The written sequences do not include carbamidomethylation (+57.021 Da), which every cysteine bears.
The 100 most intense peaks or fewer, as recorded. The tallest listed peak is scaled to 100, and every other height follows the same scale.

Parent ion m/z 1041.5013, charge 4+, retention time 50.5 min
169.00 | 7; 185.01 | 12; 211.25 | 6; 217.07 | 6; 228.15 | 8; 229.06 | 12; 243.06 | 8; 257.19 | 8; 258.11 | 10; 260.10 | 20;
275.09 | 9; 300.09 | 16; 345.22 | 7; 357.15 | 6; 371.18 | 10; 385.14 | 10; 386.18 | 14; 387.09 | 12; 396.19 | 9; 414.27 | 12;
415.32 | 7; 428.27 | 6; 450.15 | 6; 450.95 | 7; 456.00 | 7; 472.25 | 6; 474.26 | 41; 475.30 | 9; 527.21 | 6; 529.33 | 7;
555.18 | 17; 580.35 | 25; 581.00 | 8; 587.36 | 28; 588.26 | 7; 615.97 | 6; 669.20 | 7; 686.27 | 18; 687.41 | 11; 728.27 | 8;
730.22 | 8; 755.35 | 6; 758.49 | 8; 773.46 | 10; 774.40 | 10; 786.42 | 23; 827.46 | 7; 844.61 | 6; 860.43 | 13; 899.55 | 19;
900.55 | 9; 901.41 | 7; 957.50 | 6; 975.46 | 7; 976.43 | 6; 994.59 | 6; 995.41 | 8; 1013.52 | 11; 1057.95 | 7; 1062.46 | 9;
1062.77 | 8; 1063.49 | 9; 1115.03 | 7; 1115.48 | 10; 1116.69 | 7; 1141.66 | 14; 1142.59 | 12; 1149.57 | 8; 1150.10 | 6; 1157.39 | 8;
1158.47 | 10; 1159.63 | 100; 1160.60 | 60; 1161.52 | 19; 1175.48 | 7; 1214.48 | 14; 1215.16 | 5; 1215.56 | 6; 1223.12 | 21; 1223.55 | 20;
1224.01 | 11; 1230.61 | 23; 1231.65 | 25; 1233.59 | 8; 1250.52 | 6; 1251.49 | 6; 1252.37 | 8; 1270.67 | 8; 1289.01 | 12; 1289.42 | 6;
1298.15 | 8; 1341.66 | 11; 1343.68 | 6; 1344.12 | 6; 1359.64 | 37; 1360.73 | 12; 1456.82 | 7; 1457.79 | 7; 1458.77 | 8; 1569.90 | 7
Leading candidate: VSKVDTGVILEEGELKDDGEDSEMQVEAPSDSSVIAQQK isolated at M+1
Probability correct: 90%
Chemical formula: C173H285N45O71S | Monoisotopic mass: 4160.9795 Da | Bond coverage: 24 of 38 | Precursor neutral mass: 4161.976 Da (M+1 peak) | Residues the ladder does not order: V1-V4, T6-V8, L10-E11, G13-E14, K16-D17, D18-D21, M24-Q25, A36-Q37, Q38-K39
Identified fragments:
* 1159.63 = y11
* 1160.60 = y11 isotope
* 474.26 = y4
* 1359.64 = y13
* 587.36 = y5
* 580.35 = y11^2
* 786.42 = b8
* 1230.61 = y12
* 1223.12 = b23^2
* 899.55 = b9
* 686.27 = y6
* 386.18 = y3-17 or a4
* 1141.66 = b11
* 860.43 = y8
* 1360.73 = y13 isotope
* 414.27 = b4
* 1341.66 = y13-18
* 1158.47 = b22^2
* 1115.48 = b21^2
* 258.11 = y2-17
* 773.46 = y7
* 900.55 = b9 isotope
* 1062.46 = y10
* 275.09 = y2
* 396.19 = b4-18
* 475.30 = y4 isotope
* 257.19 = y2-18
* 1458.77 = y14
* 1270.67 = b12
* 1149.57 = b22-18^2
* 1456.82 = b14
* 588.26 = y5 isotope
* 529.33 = b5
* 1569.90 = b15
* 975.46 = y9
* 169.00 = b2-18
* 1175.48 = y22^2
* 994.59 = b10-18
* 615.97 = y12^2
* 1343.68 = b25-18^2
* 755.35 = y7-18
* 957.50 = y9-18

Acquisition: The biological source of the sample is Homo sapiens. Experimental condition: strain: U2OS; material: cell lysate immunoprecipitate; treatment: neocarzinostatin; time: 2 h; antibody: control IgG; extract: immunoprecipitation, on-bead digestion. The digest was prepared with trypsin. Instrument and fragmentation method: Orbitrap Fusion Lumos, HCD. Expect fragment mass errors of up to 0.5 m/z.